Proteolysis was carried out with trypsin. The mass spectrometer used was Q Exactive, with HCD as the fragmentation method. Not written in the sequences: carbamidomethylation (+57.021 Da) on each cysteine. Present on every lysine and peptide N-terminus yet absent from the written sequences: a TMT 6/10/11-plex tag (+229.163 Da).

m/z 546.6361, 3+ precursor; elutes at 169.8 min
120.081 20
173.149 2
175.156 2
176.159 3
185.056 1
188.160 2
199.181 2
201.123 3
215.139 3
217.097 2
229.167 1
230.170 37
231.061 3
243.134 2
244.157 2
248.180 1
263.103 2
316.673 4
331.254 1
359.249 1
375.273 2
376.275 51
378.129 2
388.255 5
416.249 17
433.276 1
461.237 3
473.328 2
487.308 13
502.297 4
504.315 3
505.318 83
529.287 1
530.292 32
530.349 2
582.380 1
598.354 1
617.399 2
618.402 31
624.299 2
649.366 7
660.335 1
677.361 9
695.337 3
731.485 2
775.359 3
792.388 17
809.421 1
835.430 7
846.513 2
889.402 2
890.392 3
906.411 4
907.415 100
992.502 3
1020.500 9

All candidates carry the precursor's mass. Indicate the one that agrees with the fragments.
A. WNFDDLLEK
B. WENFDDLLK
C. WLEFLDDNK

A, sequence WNFDDLLEK. Ion types: b and y; matched: 11 for A, 2 for B and 2 for C.

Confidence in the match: secure
Ions assigned: y1 (376.28); y2 (505.32); y3 (618.40); y4 (731.49); y5 (846.51); b1 (416.25); b2 (530.29); b3 (677.36); b4 (792.39); b5 (907.42); b6 (1020.50); y1-17 (359.25); y2-18 (487.31); y2-18(2+) (244.16); b3-17 (660.34); b4-17 (775.36); b5-18 (889.40); b5-17 (890.39); a1 (388.26); a2 (502.30); a3 (649.37); a6 (992.50); internal-LE-28 (215.14); internal-DD (231.06); internal-LE (243.13); internal-FD (263.10); internal-FDD (378.13); immonium F (120.08); cleaved tag (230.17)